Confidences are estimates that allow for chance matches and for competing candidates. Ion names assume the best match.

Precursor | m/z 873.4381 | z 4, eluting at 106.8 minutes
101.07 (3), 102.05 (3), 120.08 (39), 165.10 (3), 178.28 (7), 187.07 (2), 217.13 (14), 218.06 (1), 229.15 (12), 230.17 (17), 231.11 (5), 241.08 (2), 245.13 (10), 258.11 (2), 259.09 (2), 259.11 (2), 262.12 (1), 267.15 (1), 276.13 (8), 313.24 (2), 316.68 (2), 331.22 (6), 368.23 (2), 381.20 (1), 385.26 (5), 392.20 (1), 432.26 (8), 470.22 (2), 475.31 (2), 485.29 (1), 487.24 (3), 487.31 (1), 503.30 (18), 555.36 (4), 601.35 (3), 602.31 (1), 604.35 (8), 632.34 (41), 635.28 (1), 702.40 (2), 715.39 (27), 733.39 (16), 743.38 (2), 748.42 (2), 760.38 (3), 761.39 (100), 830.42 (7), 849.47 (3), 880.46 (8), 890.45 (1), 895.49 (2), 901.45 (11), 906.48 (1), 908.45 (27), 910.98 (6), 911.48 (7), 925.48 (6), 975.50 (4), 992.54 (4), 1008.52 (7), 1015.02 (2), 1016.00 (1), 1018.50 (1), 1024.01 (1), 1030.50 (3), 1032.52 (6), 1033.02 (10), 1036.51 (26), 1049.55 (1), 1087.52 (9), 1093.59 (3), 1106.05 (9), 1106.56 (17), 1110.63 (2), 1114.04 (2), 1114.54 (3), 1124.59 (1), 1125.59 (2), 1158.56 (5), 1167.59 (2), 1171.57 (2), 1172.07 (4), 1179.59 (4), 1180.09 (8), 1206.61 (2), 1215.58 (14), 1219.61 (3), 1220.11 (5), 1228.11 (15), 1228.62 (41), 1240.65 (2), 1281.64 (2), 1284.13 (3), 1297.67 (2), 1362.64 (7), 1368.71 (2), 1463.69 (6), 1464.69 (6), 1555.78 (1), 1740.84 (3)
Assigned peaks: y2 +PL (229.15) | y3 +R (385.26) | y5 +GL (555.36) | y6 +C[+57.0215] (715.39) | y7 +D (830.42) | y8 +A (901.45) | y9 +E (1030.50) | y10 +G (1087.52) | y11 +A (1158.56) | y12 +G (1215.58) | y13 +F (1362.64) | y14 +T (1463.69) | y15(2+) +K[+229.1629] (910.98) | y16(2+) +E (975.50) | y17(2+) +N (1032.52) | y18(2+) +F (1106.05) | y19(2+) +F (1179.59) | y20(2+) +P (1228.11) | b1 +[+229.1629]-T (331.22) | b2 +T (432.26) | b3 +A (503.30) | b4 +E (632.34) | b5 +E (761.39) | b6 +F (908.45) | b7 +Q (1036.51) | y3-17 (368.23) | y17-17(2+) (1024.01) | y20-17(2+) (1219.61) | b3-18 (485.29) | b5-18 (743.38) | b6-18 (890.45) | b7-18 (1018.50) | a3 (475.31) | a4 (604.35) | a5 (733.39) | a6 (880.46) | a7 (1008.52) | internal GE (187.07) | internal PF-28 (217.13) | internal C[+57.0215]G (218.06) | internal EE-18 (241.08) | internal PF (245.13) | internal AGE (258.11) | internal EE (259.09) | internal FN (262.12) | internal FQ (276.13) | internal PFF (392.20) | internal C[+57.0215]GLR (487.24) | internal EK[+229.1629] (487.31) | internal NEK[+229.1629] (601.35) | internal PFFNE (635.28) | internal NEK[+229.1629]T (702.40) | internal FNEK[+229.1629] (748.42) | internal PFFNEK[+229.1629] (992.54) | immonium Q (101.07) | immonium E (102.05) | immonium F (120.08) | intact tag (230.17) | y15(2+) 13C (911.48) | y17(2+) 13C (1033.02) | y18(2+) 13C (1106.56) | y19(2+) 13C (1180.09) | y20-17(2+) 13C (1220.11) | y20(2+) 13C (1228.62) | y14 13C (1464.69)
Top hit: [+229.1629]-TTAEEFQPFFNEK[+229.1629]TFGAGEADC[+57.0215]GLRPL (prob. 99%)
Modifications: a TMT 6/10/11-plex tag on the N-terminus, a TMT 6/10/11-plex tag on K13 and carbamidomethylation on C22
Monoisotopic mass: 3489.7281 Da
From protein: Prothrombin (F2, A0A8C0SEK6)
Location: 314-340
Observed mass: 3489.723 Da
Termini: one end was not made by the enzyme
Residues the ladder does not order: G23-L24, P26-L27

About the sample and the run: Organisms in this study: Canis lupus familiaris and Angiostrongylus vasorum. Experimental condition: material: serum; health: healthy; tmt channels: Angiostrongylus vasorum ESP-treated and PBS control, 5 dogs each; extract: post-polymer N-terminal peptides (TAILS). Protein digestion was performed with trypsin. The peptide ions were fragmented by HCD; the mass spectrometer was Orbitrap Fusion Lumos.